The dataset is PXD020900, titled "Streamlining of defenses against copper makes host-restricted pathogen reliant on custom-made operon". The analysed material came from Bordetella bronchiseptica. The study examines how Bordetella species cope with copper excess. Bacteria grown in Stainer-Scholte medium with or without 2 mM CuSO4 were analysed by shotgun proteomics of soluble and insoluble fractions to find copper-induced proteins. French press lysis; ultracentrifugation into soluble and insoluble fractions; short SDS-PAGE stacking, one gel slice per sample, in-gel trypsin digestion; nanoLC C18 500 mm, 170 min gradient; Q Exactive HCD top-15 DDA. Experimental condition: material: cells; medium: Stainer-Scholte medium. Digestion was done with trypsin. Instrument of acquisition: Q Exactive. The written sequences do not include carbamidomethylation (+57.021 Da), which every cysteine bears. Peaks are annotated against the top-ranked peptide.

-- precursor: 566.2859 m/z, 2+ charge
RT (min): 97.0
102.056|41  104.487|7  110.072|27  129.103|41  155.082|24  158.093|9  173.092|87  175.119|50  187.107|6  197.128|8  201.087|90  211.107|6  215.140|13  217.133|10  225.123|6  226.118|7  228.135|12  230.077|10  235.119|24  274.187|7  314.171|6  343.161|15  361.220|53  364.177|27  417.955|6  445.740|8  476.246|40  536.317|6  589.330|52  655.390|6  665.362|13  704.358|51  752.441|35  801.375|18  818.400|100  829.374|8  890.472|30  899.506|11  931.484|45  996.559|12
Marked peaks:
| m/z | ion |
|---|---|
| 102.06 | imm(E) |
| 158.09 | y1-NH3 |
| 173.09 | a2 |
| 175.12 | y1 |
| 187.11 | internal-SV |
| 201.09 | b2 |
| 228.14 | internal-IN |
| 230.08 | internal-ND |
| 274.19 | y2 |
| 314.17 | b3 |
| 343.16 | internal-IND |
| 361.22 | y3 |
| 476.25 | y4 |
| 589.33 | y5 |
| 704.36 | y6 |
| 801.38 | y7-NH3 |
| 818.40 | y7 |
| 931.48 | y8 |
Match: AEINDLDSVR (prob. 0.99)
Matched intensity: 67%; Bond coverage: 8 of 9; From protein: Acetylornithine aminotransferase 2 (argD2, Q7WDN7); Residues: 164-173; Species: Bordetella bronchiseptica; Measured neutral mass: 1130.557 Da